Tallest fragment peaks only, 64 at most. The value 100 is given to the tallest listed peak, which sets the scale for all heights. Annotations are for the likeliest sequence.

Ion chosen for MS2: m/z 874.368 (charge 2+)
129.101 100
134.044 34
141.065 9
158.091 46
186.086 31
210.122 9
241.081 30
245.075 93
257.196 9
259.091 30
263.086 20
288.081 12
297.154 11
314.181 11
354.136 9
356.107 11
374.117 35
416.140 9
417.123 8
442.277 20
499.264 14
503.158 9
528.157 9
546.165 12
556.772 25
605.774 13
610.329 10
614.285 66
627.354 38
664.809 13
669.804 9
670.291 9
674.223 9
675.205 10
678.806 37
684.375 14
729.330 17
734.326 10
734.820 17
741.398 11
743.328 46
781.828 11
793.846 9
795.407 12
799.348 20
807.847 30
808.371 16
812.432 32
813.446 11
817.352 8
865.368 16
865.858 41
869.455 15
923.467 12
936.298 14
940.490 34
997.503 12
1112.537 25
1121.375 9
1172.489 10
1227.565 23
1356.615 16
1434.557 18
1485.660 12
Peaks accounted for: 134.044 is y1+ +D; 263.086 is y2+ +E; 936.298 is y9+; 1121.375 is y12+ +GGA; 1434.557 is y15+ +KGQ; 781.828 is y16++ +K; 817.352 is y17++ +A; 186.086 is b2+ +NA; 314.181 is b3+ +K; 442.277 is b4+ +K; 627.354 is b6+ +GQ; 684.375 is b7+ +G; 741.398 is b8+ +G; 812.432 is b9+ +A; 869.455 is b10+ +G; 940.490 is b11+ +A; 997.503 is b12+ +G; 499.264 is b12++; 1112.537 is b13+ +D; 556.772 is b13++; 1227.565 is b14+ +D; 614.285 is b14++; 1356.615 is b15+ +E; 678.806 is b15++; 1485.660 is b16+ +E; 743.328 is b16++; 807.847 is b17++ +E; 245.075 is y2-H2O+; 374.117 is y3-H2O+; 503.158 is y4-H2O+; 297.154 is b3-NH3+; 610.329 is b6-NH3+; 795.407 is b9-NH3+; 923.467 is b11-NH3+; 605.774 is b14-NH3++; 669.804 is b15-H2O++; 670.291 is b15-NH3++; 734.326 is b16-H2O++; 734.820 is b16-NH3++; 158.091 is a2+; 865.368 is p-H2O++; 865.858 is p-NH3++; 241.081 is EE-H2O internal; 257.196 is KK internal; 259.091 is EE internal; 288.081 is GDD internal; 417.123 is GDDE internal
Suggested sequence: NAKKGQGGAGAGDDEEED
How sure: 99%
Also possible: nothing close
Elemental formula: C67H106N22O33 | Calculated mass: 1746.7293 Da | Backbone bonds with an ion: 16 of 17 | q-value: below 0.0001 | Protein match: Small ribosomal subunit protein uS4 (RPS9, P46781) | Location: 177-194 | Organism: Homo sapiens | Precursor neutral mass: 1746.721 Da | Residues the ladder does not order: G5-Q6

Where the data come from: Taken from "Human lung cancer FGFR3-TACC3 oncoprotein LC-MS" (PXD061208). Biological source: Homo sapiens. Proteins were proteolysed with trypsin. Recorded with HCD fragmentation (instrument: Orbitrap Exploris 480).